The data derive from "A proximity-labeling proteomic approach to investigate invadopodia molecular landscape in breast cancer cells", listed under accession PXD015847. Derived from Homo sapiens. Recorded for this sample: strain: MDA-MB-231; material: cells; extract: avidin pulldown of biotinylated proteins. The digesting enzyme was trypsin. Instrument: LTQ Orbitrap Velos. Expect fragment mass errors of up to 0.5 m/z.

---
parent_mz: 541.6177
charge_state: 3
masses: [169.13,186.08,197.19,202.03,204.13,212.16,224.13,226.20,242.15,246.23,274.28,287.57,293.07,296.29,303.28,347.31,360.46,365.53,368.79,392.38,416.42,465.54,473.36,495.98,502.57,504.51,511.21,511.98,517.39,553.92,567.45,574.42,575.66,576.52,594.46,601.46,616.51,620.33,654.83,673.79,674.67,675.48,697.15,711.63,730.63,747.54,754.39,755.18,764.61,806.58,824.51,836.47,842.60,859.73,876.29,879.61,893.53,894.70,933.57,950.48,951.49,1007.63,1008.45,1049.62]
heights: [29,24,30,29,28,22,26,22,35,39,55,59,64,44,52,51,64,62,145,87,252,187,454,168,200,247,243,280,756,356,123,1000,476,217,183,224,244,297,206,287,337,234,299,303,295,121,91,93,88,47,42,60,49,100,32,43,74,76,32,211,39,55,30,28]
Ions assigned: 246.23: y2 | 416.42: y4 | 517.39: y5 | 616.51: y6 | 730.63: y7 | 859.73: y8 | 511.98: y9++ | 711.63: y12++ | 601.46: b5 | 764.61: b6 | 893.53: b7 | 1007.63: b8 | 504.51: b8++ | 553.92: b9++ | 842.60: y8-NH3 | 747.54: b6-NH3 | 1008.45: b8 iso1
Interpretation: SND[Carbamidomethyl]KVYENVTGLVK
Estimated confidence: speculative, 35%
Competing matches: SNDK[Carbamidomethyl]VYENVTGLVK, speculative, 25%; [Carbamidomethyl]-SNDKVYENVTGLVK, speculative, 10%
Precursor neutral mass: 1621.831 Da